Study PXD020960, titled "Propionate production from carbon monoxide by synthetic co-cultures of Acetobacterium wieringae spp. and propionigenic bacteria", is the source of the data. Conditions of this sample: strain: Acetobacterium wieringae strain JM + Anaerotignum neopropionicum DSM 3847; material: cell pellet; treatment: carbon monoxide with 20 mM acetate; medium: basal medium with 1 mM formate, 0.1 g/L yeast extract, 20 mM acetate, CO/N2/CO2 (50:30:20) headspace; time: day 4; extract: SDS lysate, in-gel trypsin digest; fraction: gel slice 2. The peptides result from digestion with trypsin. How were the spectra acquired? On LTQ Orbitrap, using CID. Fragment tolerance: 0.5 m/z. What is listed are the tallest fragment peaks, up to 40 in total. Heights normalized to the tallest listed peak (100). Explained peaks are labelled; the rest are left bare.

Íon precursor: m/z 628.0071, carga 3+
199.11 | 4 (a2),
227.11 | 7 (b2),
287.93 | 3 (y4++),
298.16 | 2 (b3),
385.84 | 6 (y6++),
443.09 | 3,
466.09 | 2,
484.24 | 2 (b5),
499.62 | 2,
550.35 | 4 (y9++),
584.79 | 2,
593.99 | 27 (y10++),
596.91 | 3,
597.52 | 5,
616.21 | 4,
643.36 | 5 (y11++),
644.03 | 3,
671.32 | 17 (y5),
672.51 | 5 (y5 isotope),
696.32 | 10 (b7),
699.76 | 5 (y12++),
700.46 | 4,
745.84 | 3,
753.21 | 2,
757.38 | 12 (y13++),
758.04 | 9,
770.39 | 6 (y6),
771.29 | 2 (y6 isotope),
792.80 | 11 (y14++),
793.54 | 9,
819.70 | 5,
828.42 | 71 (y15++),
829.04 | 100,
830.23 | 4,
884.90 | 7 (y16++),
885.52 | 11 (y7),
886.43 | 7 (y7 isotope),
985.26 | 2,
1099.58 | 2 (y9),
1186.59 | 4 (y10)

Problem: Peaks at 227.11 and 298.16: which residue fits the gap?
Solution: Subtraction gives 71.05, which matches the residue mass of alanine (A) (71.04).

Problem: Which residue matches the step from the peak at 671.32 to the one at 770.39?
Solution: Subtraction gives 99.07, which matches the residue mass of valine (V) (99.07).

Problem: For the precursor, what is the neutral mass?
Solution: 1880.999 Da [(m/z − 1.00728) × 3].

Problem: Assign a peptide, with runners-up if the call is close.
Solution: ILAADLVSTIDVPHFDR
Confidence: 0.99